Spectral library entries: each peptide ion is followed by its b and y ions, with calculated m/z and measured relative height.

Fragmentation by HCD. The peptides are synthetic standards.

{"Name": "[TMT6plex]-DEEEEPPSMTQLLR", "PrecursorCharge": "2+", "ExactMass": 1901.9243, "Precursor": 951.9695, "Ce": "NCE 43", "mz": [175.119, 288.203, 345.197, 401.287, 474.240, 529.346, 603.282, 630.393, 732.325, 761.434, 848.466, 861.368, 945.519, 958.420, 1042.571, 1142.505, 1171.614, 1300.657, 1558.742], "intensity": [60, 10, 68, 9, 48, 6, 59, 5, 71, 5, 4, 100, 13, 13, 78, 5, 7, 4, 6], "annotation": ["y1", "y2", "b1", "y3", "b2", "y4", "b3", "y5", "b4", "y6", "y7", "b5", "y8", "b6", "y9", "b8", "y10", "y11", "y13"]}

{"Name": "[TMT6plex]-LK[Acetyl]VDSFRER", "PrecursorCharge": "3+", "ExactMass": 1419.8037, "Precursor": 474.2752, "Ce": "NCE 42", "mz": [175.119, 230.635, 257.184, 304.162, 343.254, 347.685, 405.199, 454.733, 460.263, 513.360, 539.786, 559.332, 607.331, 612.428, 694.363, 727.455, 809.390, 814.487, 908.458, 961.556], "intensity": [48, 1, 6, 19, 35, 100, 3, 2, 2, 55, 10, 2, 2, 8, 5, 23, 2, 2, 2, 1], "annotation": ["y1", "y3 2+", "b2 2+", "y2", "b1", "y5 2+", "y6 2+", "y7 2+", "y3", "b2", "y8 2+", "b7 2+", "y4", "b3", "y5", "b4", "y6", "b5", "y7", "b6"]}

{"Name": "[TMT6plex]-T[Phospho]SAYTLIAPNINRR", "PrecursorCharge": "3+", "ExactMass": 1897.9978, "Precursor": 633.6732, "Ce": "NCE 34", "mz": [166.114, 175.119, 223.135, 279.677, 331.220, 385.225, 411.184, 420.744, 445.263, 477.286, 498.216, 533.828, 558.347, 569.253, 584.352, 665.883, 672.390, 701.402, 732.317, 744.918, 769.443, 833.364, 840.480, 862.950, 946.448, 953.564, 1059.532, 1066.648, 1130.570], "intensity": [2, 49, 1, 4, 9, 100, 27, 63, 6, 24, 3, 18, 4, 19, 17, 16, 6, 19, 17, 62, 63, 17, 26, 5, 23, 7, 7, 2, 5], "annotation": ["y2 2+", "y1", "y3 2+", "y4 2+", "y2", "y6 2+", "b1", "y7 2+", "y3", "y8 2+", "b2", "y9 2+", "y4", "b3", "y10 2+", "y11 2+", "y5", "y12 2+", "b4", "y13 2+", "y6", "b5", "y7", "b13 2+", "b6", "y8", "b7", "y9", "b8"]}

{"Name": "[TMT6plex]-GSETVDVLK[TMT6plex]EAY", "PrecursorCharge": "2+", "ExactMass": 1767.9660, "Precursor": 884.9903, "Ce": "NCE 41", "mz": [287.192, 374.224, 503.266, 604.314, 694.414, 703.382, 739.419, 758.935, 794.453, 818.409, 852.503, 917.478, 951.571, 1030.562, 1066.598, 1165.667, 1266.714], "intensity": [7, 7, 20, 22, 9, 12, 12, 10, 2, 100, 9, 26, 10, 17, 6, 2, 2], "annotation": ["b1", "b2", "b3", "b4", "b9 2+", "b5", "y4", "b10 2+", "b11 2+", "b6", "y5", "b7", "y6", "b8", "y7", "y8", "y9"]}

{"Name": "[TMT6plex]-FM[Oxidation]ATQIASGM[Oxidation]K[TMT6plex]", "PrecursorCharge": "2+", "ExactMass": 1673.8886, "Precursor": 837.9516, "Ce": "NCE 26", "mz": [376.276, 377.239, 523.311, 524.274, 580.333, 595.311, 667.365, 696.359, 738.402, 824.417, 851.486, 937.501, 979.544, 1008.539, 1080.592, 1095.571, 1151.629, 1152.592, 1298.665], "intensity": [64, 95, 9, 50, 36, 32, 64, 32, 100, 55, 32, 64, 27, 45, 32, 27, 41, 23, 18], "annotation": ["y1", "b1", "y2", "b2", "y3", "b3", "y4", "b4", "y5", "b5", "y6", "b6", "y7", "b7", "y8", "b8", "y9", "b9", "y10"]}

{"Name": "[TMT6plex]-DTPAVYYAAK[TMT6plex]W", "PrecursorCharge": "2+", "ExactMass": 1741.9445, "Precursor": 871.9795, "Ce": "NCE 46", "mz": [345.197, 446.245, 543.298, 562.355, 614.335, 633.392, 704.429, 713.403, 867.493, 876.466, 1030.556, 1039.530, 1110.567], "intensity": [100, 45, 9, 26, 79, 11, 9, 42, 6, 19, 3, 7, 3], "annotation": ["b1", "b2", "b3", "y2", "b4", "y3", "y4", "b5", "y5", "b6", "y6", "b7", "b8"]}

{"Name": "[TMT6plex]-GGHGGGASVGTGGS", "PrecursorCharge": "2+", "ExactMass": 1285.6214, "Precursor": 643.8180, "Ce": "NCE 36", "mz": [106.050, 163.071, 220.093, 321.140, 362.190, 378.162, 405.706, 455.241, 477.230, 481.272, 483.751, 534.275, 538.294, 562.786, 591.297, 595.315, 652.336, 723.374, 810.406, 909.474, 966.495], "intensity": [4, 6, 6, 10, 58, 8, 100, 17, 6, 15, 48, 7, 8, 10, 8, 8, 15, 32, 32, 21, 11], "annotation": ["y1", "y2", "y3", "y4", "b7 2+", "y5", "b8 2+", "b9 2+", "y6", "b3", "b10 2+", "b11 2+", "b4", "b12 2+", "b13 2+", "b5", "b6", "b7", "b8", "b9", "b10"]}

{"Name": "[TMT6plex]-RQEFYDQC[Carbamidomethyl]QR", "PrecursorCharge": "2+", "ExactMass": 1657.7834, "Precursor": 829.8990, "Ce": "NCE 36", "mz": [175.119, 303.178, 386.271, 463.208, 534.769, 591.267, 598.799, 643.372, 706.294, 742.843, 1016.425, 1068.531, 1145.468, 1273.527, 1484.679], "intensity": [37, 10, 17, 6, 30, 100, 8, 12, 7, 12, 18, 87, 9, 18, 13], "annotation": ["y1", "y2", "b1", "y3", "b6 2+", "y4", "b7 2+", "b3", "y5", "b9 2+", "y7", "b6", "y8", "y9", "b9"]}

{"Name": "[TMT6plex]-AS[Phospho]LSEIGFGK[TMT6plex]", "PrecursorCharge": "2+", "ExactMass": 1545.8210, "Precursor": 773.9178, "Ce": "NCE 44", "mz": [301.207, 376.276, 433.297, 468.206, 580.366, 637.387, 750.471, 797.364, 879.514, 966.546, 1079.630], "intensity": [100, 46, 74, 5, 27, 71, 26, 2, 8, 15, 4], "annotation": ["b1", "y1", "y2", "b2", "y3", "y4", "y5", "b5", "y6", "y7", "y8"]}

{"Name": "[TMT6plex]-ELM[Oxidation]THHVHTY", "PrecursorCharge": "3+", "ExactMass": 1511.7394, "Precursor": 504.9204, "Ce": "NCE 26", "mz": [182.081, 283.129, 328.661, 359.213, 397.191, 420.188, 429.223, 472.297, 497.753, 519.256, 547.287, 615.816, 619.332, 656.315, 666.340, 720.380, 857.439, 894.422, 994.498, 1093.566], "intensity": [18, 51, 3, 4, 3, 11, 39, 8, 48, 4, 46, 100, 7, 14, 10, 9, 11, 2, 4, 4], "annotation": ["y1", "y2", "y5 2+", "b1", "y6 2+", "y3", "b5 2+", "b2", "b6 2+", "y4", "b7 2+", "b8 2+", "b3", "y5", "b9 2+", "b4", "b5", "y7", "b6", "b7"]}

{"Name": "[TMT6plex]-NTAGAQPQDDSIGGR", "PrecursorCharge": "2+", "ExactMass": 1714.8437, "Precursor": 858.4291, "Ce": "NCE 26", "mz": [175.119, 289.162, 344.213, 445.261, 489.278, 516.298, 573.319, 604.305, 644.357, 719.332, 772.415, 944.443, 997.526, 1072.502, 1112.553, 1200.560, 1227.580, 1271.597, 1372.645], "intensity": [3, 5, 18, 19, 100, 20, 4, 86, 18, 4, 87, 72, 5, 12, 70, 21, 74, 18, 15], "annotation": ["y1", "y3", "b1", "b2", "y5", "b3", "b4", "y6", "b5", "y7", "b6", "y9", "b8", "y10", "b9", "y12", "b10", "y13", "y14"]}

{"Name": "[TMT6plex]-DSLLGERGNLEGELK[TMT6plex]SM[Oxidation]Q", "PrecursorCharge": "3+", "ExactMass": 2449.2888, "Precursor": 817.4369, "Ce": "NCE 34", "mz": [147.076, 294.112, 345.197, 381.144, 432.229, 500.785, 519.279, 529.296, 545.313, 586.317, 642.859, 658.397, 707.380, 715.419, 735.891, 738.402, 800.412, 844.461, 851.486, 856.954, 1037.550, 1053.557, 1079.099, 1171.627, 1413.754, 1599.818], "intensity": [22, 7, 100, 4, 37, 36, 3, 8, 73, 18, 12, 70, 56, 26, 14, 22, 68, 41, 8, 24, 11, 5, 18, 4, 5, 4], "annotation": ["y1", "y2", "b1", "y3", "b2", "b7 2+", "y7 2+", "b8 2+", "b3", "b9 2+", "b10 2+", "b4", "b11 2+", "b5", "b12 2+", "y4", "b13 2+", "b6", "y5", "b14 2+", "y7", "y17 2+", "b16 2+", "b9", "b11", "b13"]}

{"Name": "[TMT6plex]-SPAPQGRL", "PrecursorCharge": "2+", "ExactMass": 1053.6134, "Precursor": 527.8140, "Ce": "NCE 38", "mz": [317.202, 462.267, 485.292, 570.336, 710.403, 738.426, 767.425], "intensity": [81, 38, 100, 14, 14, 57, 5], "annotation": ["b1", "b7 2+", "b3", "y5", "b5", "y7", "b6"]}